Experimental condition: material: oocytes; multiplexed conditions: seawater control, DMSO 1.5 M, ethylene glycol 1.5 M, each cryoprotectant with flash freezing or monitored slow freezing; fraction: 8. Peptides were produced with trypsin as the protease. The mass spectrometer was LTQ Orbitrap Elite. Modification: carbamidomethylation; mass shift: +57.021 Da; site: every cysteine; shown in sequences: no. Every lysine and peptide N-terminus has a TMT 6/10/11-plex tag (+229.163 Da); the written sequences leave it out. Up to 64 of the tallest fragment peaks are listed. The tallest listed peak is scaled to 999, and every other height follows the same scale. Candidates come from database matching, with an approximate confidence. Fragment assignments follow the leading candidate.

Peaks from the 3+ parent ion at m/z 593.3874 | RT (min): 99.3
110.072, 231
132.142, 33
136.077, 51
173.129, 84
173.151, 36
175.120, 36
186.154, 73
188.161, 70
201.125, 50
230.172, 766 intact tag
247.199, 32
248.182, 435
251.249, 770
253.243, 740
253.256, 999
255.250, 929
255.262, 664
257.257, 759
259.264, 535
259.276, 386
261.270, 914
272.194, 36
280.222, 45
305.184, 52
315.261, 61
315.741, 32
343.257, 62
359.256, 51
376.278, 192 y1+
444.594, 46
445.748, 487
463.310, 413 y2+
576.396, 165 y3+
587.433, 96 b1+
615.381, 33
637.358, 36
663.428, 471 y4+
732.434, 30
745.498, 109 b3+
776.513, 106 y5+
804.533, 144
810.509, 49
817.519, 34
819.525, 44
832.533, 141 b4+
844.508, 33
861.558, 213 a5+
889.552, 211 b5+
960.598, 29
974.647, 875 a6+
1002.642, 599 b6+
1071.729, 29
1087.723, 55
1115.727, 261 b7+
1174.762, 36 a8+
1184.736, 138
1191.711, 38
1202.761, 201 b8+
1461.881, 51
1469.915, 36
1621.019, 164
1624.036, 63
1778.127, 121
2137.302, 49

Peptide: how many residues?
The peptide is 11 residues long.

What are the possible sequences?
KASSGLISISK, probability 0.99